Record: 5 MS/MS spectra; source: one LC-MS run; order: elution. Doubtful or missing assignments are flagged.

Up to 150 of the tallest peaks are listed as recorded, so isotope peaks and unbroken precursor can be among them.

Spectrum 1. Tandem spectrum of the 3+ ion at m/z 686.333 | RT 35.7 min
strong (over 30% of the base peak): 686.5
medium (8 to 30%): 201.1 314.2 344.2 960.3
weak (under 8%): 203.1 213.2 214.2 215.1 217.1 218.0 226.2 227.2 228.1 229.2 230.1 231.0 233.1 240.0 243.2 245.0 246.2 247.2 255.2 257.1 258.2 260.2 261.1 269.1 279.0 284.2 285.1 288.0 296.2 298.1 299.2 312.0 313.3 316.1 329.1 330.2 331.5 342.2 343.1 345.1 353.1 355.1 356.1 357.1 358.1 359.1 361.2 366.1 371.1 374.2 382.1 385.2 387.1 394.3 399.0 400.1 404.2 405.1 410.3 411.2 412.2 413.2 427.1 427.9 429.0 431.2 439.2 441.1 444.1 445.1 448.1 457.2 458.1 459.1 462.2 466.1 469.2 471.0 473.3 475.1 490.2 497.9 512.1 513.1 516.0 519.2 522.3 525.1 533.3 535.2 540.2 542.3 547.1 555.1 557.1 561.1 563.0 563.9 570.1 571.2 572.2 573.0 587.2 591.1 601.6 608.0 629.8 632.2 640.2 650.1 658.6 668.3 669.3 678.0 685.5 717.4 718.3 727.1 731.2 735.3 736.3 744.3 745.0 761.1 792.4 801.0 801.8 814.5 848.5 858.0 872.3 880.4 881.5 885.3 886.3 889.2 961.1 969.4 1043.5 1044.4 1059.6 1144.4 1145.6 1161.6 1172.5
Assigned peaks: 231.0 -> b2; 316.1 -> a3; 344.2 -> b3; 400.1 -> b8++; 404.2 -> y3; 405.1 -> y3 iso1; 519.2 -> y4; 629.8 -> y9++; 658.6 -> y10++; 717.4 -> y5; 718.3 -> y5 iso1; 744.3 -> y12++; 801.0 -> y13++; 880.4 -> y6; 881.5 -> y6 iso1; 1043.5 -> y7; 1144.4 -> y8; 1145.6 -> y8 iso1
Matches:
1. DDILIDGGNTYYK[Butyryl]DTQR | 80%

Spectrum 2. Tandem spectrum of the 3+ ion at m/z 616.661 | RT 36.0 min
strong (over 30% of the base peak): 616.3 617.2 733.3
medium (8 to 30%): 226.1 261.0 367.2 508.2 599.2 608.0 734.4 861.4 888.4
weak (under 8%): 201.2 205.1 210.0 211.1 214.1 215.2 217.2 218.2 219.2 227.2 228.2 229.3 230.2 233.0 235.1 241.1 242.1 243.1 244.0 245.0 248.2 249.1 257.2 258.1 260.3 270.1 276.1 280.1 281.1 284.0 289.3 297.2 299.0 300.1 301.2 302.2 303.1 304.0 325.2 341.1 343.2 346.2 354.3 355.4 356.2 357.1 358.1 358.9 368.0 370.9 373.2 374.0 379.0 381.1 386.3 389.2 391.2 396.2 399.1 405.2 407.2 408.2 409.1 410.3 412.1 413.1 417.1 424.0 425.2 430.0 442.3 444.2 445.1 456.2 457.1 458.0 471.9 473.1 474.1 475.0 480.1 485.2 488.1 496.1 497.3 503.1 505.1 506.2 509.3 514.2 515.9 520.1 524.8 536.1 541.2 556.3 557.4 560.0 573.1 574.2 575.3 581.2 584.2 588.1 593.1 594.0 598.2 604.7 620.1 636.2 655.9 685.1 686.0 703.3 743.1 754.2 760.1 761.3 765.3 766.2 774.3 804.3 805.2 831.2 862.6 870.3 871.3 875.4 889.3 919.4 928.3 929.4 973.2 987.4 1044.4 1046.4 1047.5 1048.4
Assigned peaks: 367.2 -> y6++; 409.1 -> y3; 457.1 -> b3-H2O; 508.2 -> y4; 509.3 -> y4 iso1; 636.2 -> y5; 703.3 -> b5; 733.3 -> y6; 734.4 -> y6 iso1; 774.3 -> b6; 804.3 -> y7; 861.4 -> y8; 862.6 -> y8 iso1; 870.3 -> b7-H2O; 871.3 -> b7-H2O iso1; 888.4 -> b7; 889.3 -> b7 iso1; 987.4 -> b8; 1044.4 -> b9
Matches:
1. EFK[Butyryl]VEANVGAPQVAYR | 90%

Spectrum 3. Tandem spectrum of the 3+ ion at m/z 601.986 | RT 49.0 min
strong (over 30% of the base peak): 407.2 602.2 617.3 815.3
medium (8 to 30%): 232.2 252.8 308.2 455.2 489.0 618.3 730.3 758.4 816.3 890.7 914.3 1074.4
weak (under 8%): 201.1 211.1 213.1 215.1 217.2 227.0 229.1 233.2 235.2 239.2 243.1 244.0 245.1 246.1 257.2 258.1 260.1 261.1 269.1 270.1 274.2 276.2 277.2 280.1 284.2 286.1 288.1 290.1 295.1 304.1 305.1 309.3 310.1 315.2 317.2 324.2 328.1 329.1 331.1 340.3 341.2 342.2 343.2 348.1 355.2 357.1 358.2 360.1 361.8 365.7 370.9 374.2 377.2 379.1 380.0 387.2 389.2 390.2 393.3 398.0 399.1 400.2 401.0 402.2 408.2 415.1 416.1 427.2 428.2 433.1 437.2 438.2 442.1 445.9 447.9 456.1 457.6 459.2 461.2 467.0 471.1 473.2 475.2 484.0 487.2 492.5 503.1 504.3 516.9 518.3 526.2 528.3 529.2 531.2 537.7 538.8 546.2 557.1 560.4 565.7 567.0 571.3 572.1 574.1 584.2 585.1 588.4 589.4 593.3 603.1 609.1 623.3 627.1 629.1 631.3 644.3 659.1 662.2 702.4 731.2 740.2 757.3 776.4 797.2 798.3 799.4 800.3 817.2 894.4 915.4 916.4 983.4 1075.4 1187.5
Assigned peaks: 252.8 -> b5++; 286.1 -> y2-H2O; 304.1 -> y2; 308.2 -> b3; 407.2 -> b4; 408.2 -> b4 iso1; 416.1 -> y3-NH3; 433.1 -> y3; 546.2 -> y4; 617.3 -> b6; 618.3 -> b6 iso1; 730.3 -> b7; 731.2 -> b7 iso1; 758.4 -> y6; 815.3 -> y7; 816.3 -> y7 iso1; 914.3 -> y8; 915.4 -> y8 iso1; 1074.4 -> y9; 1075.4 -> y9 iso1; 1187.5 -> y10
Matches:
1. HGIVPIIC[Carbamidomethyl]VGET[Dehydrated]LEER | 70%
2. HGIVPIIC[Carbamidomethyl]VGETLE[Dehydrated]ER | 10%
The fragments leave the site open.

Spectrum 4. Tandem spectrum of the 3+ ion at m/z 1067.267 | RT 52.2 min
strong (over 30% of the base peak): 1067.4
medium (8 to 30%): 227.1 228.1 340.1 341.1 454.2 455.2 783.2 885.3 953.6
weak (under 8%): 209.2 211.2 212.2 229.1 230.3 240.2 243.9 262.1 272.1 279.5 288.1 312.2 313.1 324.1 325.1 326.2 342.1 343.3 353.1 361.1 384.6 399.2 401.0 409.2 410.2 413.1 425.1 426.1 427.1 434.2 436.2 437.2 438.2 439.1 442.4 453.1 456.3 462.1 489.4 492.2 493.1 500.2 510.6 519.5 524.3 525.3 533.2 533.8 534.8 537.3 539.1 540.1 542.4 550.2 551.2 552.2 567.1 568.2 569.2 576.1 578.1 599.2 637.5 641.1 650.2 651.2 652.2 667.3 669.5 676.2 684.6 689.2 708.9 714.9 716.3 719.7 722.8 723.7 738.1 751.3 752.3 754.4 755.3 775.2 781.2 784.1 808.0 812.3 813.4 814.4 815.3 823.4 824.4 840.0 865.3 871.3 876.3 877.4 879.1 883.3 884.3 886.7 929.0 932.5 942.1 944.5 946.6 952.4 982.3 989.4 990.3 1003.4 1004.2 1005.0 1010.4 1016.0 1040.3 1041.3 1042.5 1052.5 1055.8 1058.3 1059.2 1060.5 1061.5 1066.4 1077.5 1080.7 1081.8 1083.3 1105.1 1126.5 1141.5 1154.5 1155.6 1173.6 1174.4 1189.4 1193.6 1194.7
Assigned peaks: 288.1 -> y2; 542.4 -> b10++; 599.2 -> y5; 754.4 -> b7; 755.3 -> b7 iso1; 823.4 -> y7; 883.3 -> b8; 885.3 -> y16++; 946.6 -> b18++; 952.4 -> y8; 1080.7 -> y9; 1081.8 -> y9 iso1; 1154.5 -> b11; 1155.6 -> b11 iso1; 1193.6 -> y10; 1194.7 -> y10 iso1
Matches:
1. VRLTNGIEVTAYIPGIGHNLQEHSVVLIR as its M+1 isotope | 98%

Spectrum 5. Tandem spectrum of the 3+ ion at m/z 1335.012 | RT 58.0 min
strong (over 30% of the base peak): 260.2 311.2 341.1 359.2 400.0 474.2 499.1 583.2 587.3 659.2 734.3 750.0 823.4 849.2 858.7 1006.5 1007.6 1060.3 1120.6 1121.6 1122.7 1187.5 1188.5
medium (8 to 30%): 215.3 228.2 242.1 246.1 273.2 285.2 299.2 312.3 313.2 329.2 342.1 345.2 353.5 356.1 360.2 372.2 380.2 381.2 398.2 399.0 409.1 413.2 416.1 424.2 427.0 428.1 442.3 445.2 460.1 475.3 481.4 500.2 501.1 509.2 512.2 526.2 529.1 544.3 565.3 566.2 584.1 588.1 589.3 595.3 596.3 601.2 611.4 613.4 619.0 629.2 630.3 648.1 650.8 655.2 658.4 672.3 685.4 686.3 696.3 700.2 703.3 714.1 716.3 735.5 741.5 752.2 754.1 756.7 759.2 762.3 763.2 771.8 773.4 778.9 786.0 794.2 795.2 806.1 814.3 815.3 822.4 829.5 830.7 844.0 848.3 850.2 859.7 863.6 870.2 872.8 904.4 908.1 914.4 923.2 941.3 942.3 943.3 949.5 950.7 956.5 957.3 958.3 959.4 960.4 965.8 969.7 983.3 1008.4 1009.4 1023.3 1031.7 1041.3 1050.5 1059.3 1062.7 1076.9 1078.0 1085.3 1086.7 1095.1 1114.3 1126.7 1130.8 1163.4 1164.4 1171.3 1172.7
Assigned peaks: 246.1 -> b3; 260.2 -> y2; 341.1 -> b4-H2O or y3-H2O; 359.2 -> y3; 474.2 -> y4; 475.3 -> y4 iso1; 587.3 -> y5; 734.3 -> y6; 752.2 -> b7; 823.4 -> b8; 904.4 -> b9-H2O; 949.5 -> y8; 950.7 -> y8 iso1; 1006.5 -> y9; 1120.6 -> y10; 1121.6 -> y10 iso1; 1172.7 -> b24++; 1187.5 -> b11
Matches:
1. SGTLTYEAVHQLSEAGVGQSTAVGIGGDPVNGTNFIDVLK as its M+1 isotope | 70%
2. SGTLTYEAVHQLSEAGVGQSTAVGIGGDPVN[Deamidated]GTNFIDVLK | 15%

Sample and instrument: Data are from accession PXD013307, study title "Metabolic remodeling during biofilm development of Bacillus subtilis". Derived from Bacillus subtilis subsp. subtilis NCIB 3610 = ATCC 6051 = DSM 10. Digested with trypsin. Fragmentation type: HCD. MS2 resolution: low (0.5 m/z tolerance).